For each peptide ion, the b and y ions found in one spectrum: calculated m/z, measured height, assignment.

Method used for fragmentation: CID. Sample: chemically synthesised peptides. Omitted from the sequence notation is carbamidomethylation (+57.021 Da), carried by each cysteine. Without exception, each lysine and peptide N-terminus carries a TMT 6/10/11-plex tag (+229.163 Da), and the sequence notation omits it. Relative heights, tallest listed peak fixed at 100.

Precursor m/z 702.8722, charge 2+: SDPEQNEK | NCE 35
[317.20] 5 b_1
[376.28] 6 y_1
[432.23] 75 b_2
[505.32] 1 y_2
[619.36] 5 y_3
[658.32] 8 b_4
[747.42] 4 y_4
[786.38] 2 b_5
[876.46] 2 y_5
[973.52] 100 y_6
[1029.47] 7 b_7
[1088.54] 3 y_7

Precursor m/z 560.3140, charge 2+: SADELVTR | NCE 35
[175.12] 10 y_1
[276.17] 3 y_2
[317.20] 7 b_1
[375.24] 3 y_3
[388.24] 7 b_2
[488.32] 35 y_4
[503.27] 100 b_3
[617.36] 64 y_5
[632.31] 30 b_4
[732.39] 2 y_6
[745.39] 24 b_5
[803.43] 3 y_7
[844.46] 15 b_6
[945.51] 7 b_7

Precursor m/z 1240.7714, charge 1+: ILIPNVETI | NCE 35
[456.34] 40 b_2
[569.42] 100 b_3
[666.48] 2 b_4
[672.36] 19 y_6
[780.52] 10 b_5
[785.44] 4 y_7
[879.59] 22 b_6
[898.52] 3 y_8
[1008.63] 29 b_7
[1109.68] 20 b_8

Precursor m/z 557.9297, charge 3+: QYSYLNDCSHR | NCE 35
[175.12] 7 y_1
[280.12] 8 y_4++
[312.18] 6 y_2
[337.64] 7 y_5++
[358.23] 6 b_1
[394.66] 17 y_6++
[399.21] 15 y_3
[451.20] 21 y_7++
[521.29] 15 b_2
[532.73] 12 y_8++
[576.25] 3 y_9++
[608.32] 38 b_3
[657.78] 7 y_10++
[674.27] 33 y_5
[749.34] 21 b_10++
[771.39] 100 b_4
[788.31] 67 y_6
[884.47] 26 b_5
[901.39] 12 y_7
[998.51] 4 b_6
[1064.46] 2 y_8
[1113.54] 4 b_7

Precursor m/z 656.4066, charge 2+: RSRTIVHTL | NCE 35
[233.15] 4 y_2
[370.21] 19 y_3
[386.27] 15 b_1
[422.27] 6 b_5++
[463.77] 12 y_8++
[469.28] 6 y_4
[471.81] 23 b_6++
[473.30] 8 b_2
[540.34] 58 b_7++
[582.36] 73 y_5
[590.86] 100 b_8++
[629.40] 42 b_3
[683.41] 12 y_6
[839.51] 10 y_7
[843.54] 10 b_5
[926.54] 58 y_8
[942.60] 15 b_6

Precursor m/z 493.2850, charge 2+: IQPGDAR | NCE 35
[175.12] 6 y_1
[246.16] 74 y_2
[343.25] 5 b_1
[361.18] 1 y_3
[418.20] 1 y_4
[471.31] 24 b_2
[515.26] 5 y_5
[625.39] 2 b_4
[643.32] 4 y_6
[740.41] 100 b_5
[811.45] 4 b_6